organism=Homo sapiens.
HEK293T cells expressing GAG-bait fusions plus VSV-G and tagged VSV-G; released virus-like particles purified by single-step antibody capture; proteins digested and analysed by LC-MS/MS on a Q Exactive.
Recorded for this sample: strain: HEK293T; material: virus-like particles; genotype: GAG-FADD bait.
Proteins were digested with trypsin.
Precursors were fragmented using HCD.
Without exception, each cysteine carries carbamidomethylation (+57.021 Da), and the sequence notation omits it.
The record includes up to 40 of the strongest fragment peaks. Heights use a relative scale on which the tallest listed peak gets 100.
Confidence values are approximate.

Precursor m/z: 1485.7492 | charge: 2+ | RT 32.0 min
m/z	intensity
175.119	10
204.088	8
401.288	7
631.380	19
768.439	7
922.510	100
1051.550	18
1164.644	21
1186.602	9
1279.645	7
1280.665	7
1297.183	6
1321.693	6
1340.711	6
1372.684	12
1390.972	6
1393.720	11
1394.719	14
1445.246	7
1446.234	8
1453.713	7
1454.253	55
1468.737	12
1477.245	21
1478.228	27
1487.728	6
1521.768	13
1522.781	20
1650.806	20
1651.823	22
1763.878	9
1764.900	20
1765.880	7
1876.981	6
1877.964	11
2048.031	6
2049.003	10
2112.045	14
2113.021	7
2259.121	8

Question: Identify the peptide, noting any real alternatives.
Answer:
1. VQSGLDLFSM[+15.9949]LLEQNDLEPGHTELLR: 0.99

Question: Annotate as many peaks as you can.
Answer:
| m/z | ion |
|---|---|
| 922.51 | y8 |
| 1651.82 | y14 isotope |
| 1477.25 | precursor-17^2 |
| 1164.64 | y10 |
| 1522.78 | y13 isotope |
| 1650.81 | y14 |
| 631.38 | y5 |
| 1051.55 | y9 |
| 1394.72 | y12 isotope |
| 1521.77 | y13 |
| 1393.72 | y12 |
| 2049.00 | b18 |
| 175.12 | y1 |
| 1763.88 | y15 |
| 768.44 | y6 |
| 1279.65 | y11 |
| 401.29 | y3 |
| 1876.98 | y16 |